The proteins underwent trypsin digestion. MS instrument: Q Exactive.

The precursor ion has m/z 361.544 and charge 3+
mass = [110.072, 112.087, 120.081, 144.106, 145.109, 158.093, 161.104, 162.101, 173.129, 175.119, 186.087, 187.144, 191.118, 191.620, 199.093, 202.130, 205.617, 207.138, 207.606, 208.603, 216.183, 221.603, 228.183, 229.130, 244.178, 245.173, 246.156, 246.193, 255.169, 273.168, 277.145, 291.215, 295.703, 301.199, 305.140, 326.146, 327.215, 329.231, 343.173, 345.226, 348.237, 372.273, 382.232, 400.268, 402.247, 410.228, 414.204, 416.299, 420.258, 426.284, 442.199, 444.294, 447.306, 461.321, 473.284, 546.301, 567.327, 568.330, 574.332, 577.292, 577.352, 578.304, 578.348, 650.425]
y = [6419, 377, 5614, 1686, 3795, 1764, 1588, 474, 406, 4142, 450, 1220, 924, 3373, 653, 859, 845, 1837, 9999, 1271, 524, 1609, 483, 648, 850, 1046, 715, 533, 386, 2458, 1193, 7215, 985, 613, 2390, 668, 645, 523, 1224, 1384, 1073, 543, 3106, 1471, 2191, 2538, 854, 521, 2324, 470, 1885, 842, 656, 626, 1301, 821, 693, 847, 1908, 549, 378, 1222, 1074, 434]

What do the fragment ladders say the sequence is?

Precursor: m/z 361.544; charge: 3+; neutral mass: 1081.610 Da.

y ladder, read from the C-terminal end, beginning with water plus a proton (19.018):
y1 175.119: +156.101 = R
y2 246.156: +71.037 = A
y4 473.284: +227.128 = a gap, perhaps A + R, or L/I + N, or Q + V
y5 574.332: +101.048 = T
Subtracting the last y ion from MH+: 508.29 = residues left unassigned

Series: b; read from: N-terminus; start: a proton (1.007):
b1 202.130: +201.123 = G with the terminal +144.10
b2 273.168: +71.038 = A
b3 410.228: +137.060 = H

Joining the ladders at b 410.228 and y 574.332: 99.06 = V

Result: [iTRAQ4plex]-GAHVT[gap 227.128]AR, incomplete where a mass is shown.

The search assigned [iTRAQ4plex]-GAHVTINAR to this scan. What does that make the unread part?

IN weighs 227.127, for the gap of 227.128.
Total: 1081.611 Da calculated, 1081.610 Da from the precursor.

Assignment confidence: 99%
Marked peaks:
* 110.072 = imm H
* 175.119 = y1
* 145.109 = tag ion
* 382.232 = a3
* 410.228 = b3
* 273.168 = b2
* 574.332 = y5
* 158.093 = y1-NH3
* 473.284 = y4
* 343.173 = y3-NH3
* 245.173 = a2
* 202.130 = b1
* 205.617 = b3++
* 246.156 = y2
* 229.130 = y2-NH3
* 112.087 = imm R-NH3